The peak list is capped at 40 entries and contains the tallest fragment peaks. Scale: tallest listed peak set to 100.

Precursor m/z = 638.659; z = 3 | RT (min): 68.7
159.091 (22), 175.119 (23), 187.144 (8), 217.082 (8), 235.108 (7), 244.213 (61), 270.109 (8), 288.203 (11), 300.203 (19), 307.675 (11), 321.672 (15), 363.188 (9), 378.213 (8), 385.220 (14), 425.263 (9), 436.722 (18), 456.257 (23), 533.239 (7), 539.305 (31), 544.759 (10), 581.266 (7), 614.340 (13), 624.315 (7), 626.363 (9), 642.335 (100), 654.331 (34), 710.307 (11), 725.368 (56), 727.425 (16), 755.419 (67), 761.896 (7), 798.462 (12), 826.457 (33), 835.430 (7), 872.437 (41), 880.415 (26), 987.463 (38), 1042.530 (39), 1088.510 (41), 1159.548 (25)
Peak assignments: 175.119 -> y1 +R, 288.203 -> y2 +L, 425.263 -> y3 +H, 539.305 -> y4 +N, 654.331 -> y5 +D, 725.368 -> y6 +A, 363.188 -> y6 2+, 872.437 -> y7 +F, 436.722 -> y7 2+, 987.463 -> y8 +D, 1088.510 -> y9 +T, 544.759 -> y9 2+, 1159.548 -> y10 +A, 385.220 -> b3 +RLD, 456.257 -> b4 +A, 642.335 -> b5 +W, 321.672 -> b5 2+, 755.419 -> b6 +L, 378.213 -> b6 2+, 826.457 -> b7 +A, 1042.530 -> b9 +TD, 614.340 -> a5, 727.425 -> a6, 798.462 -> a7, 217.082 -> TD internal, 159.091 -> imm W
What it could be:
#1 RLDAWLATDFADNHLR: 0.99
Formula: C85H128N26O25; Calculated monoisotopic mass: 1912.9544 Da; Cleavages seen: 13 of 15; Neutral mass: 1912.955 Da; Order not shown by the fragments: R1-D3

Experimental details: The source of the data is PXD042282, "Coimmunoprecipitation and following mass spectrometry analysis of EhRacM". This sample is of Entamoeba histolytica HM-1:IMSS origin. Recorded for this sample: strain: HM-1:IMSS; material: trophozoites; genotype: empty vector (pEhEx-HA mock); treatment: DSP crosslinking; medium: BIS medium; extract: anti-HA co-immunoprecipitation eluate. The enzyme used for digestion was trypsin. Instrument | Orbitrap Fusion Lumos.